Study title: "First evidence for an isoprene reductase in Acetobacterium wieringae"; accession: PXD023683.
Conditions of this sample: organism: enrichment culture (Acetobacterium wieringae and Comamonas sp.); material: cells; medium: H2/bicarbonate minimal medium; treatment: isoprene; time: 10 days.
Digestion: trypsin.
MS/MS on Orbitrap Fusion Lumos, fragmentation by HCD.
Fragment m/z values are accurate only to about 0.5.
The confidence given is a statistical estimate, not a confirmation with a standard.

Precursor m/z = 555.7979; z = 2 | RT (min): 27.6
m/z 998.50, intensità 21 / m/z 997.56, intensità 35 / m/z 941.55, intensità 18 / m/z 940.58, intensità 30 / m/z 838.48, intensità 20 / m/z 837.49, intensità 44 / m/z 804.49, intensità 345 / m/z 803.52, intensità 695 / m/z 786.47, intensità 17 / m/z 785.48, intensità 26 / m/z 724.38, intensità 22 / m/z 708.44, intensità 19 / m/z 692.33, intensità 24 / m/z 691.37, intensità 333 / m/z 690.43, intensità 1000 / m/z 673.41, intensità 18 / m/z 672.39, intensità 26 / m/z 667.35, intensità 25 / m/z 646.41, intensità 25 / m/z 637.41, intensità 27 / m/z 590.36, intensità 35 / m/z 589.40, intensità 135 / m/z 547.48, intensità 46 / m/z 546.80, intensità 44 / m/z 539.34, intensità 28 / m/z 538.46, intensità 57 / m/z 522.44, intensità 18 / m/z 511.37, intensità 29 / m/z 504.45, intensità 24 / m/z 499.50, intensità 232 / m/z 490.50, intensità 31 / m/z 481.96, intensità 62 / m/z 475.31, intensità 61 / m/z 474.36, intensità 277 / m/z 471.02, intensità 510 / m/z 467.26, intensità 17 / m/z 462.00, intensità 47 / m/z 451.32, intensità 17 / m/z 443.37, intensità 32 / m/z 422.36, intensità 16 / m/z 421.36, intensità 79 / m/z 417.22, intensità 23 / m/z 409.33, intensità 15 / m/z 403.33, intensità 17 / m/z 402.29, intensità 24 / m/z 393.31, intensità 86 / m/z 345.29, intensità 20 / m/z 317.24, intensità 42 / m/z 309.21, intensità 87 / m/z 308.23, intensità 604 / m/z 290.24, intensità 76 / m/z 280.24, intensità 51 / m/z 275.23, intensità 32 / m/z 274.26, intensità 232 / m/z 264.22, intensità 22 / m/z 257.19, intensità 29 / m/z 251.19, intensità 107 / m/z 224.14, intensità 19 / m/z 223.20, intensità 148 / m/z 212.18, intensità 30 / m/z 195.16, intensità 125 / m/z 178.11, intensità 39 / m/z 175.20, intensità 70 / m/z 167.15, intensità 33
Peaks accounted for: 690.43: y6; 803.52: y7; 308.23: b3; 471.02: y8 2+; 804.49: y7 M+1; 691.37: y6 M+1; 474.36: y4; 274.26: y2; 499.50: y9 2+; 589.40: y5; 393.31: a4; 421.36: b4; 290.24: b3-H2O; 175.20: y1; 475.31: y4 M+1; 280.24: a3; 837.49: b8; 590.36: y5 M+1; 997.56: y9; 940.58: y8; 257.19: y2-NH3; 637.41: b6; 785.48: y7-H2O; 672.39: y6-H2O; 402.29: y7 2+; 504.45: b5-H2O; 998.50: y9 M+1; 838.48: b8 M+1; 708.44: b7; 941.55: y8 M+1; 522.44: b5; 422.36: b4 M+1
Assignment: LGHITDAEVR
Match confidence: confident
Mods: none; Molecular formula: C47H79N15O16; Monoisotopic mass: 1109.5829 Da; Intensity explained: 80%; Bond coverage: 9 of 9; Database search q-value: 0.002; Observed mass: 1109.581 Da; Peptide ends: one end was not made by the enzyme